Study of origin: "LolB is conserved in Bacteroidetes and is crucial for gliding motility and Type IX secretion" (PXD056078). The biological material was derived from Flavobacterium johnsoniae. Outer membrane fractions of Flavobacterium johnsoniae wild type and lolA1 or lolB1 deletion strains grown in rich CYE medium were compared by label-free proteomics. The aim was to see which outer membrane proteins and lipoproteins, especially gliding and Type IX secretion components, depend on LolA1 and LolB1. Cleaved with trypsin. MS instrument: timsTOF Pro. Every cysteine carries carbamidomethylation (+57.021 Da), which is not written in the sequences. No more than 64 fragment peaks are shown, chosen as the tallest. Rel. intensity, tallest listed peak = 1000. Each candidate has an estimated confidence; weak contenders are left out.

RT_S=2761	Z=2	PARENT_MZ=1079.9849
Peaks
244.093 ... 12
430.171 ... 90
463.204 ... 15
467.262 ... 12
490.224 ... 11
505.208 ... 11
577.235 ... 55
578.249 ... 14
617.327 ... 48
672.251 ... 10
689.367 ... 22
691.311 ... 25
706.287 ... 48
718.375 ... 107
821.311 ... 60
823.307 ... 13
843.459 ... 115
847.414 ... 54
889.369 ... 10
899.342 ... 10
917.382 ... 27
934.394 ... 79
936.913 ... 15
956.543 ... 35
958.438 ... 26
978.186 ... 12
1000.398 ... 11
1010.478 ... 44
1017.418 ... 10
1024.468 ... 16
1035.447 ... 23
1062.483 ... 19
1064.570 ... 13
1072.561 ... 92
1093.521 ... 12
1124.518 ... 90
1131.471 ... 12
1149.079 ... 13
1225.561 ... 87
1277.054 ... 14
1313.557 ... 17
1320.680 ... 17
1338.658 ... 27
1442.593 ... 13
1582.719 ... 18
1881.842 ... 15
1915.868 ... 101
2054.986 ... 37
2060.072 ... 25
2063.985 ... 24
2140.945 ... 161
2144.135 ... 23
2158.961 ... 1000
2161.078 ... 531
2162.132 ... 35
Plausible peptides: {"NEWFEDITNYETNNELK": "secure"}
Elemental formula: C95H135N23O35; Calculated monoisotopic mass: 2157.9491 Da; Matched intensity: 58%; Bonds covered: 11 of 16; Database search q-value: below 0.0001; From protein: Ferrichrome-iron receptor (BKM63_15575, A0A1J7CN82); Protein positions: 495-511; Organism: Flavobacterium johnsoniae; Precursor neutral mass: 2157.955 Da
Annotation: 617.327: y5; 718.375: y6; 847.414: y7; 1010.478: y8; 1124.518: y9; 1225.561: y10; 1338.658: y11; 1582.719: y13; 1915.868: y15; 958.438: y15++; 244.093: b2; 430.171: b3; 577.235: b4; 706.287: b5; 821.311: b6; 934.394: b7; 1035.447: b8; 1017.418: b8-H2O; 1131.471: b9-H2O; 2158.961: precursor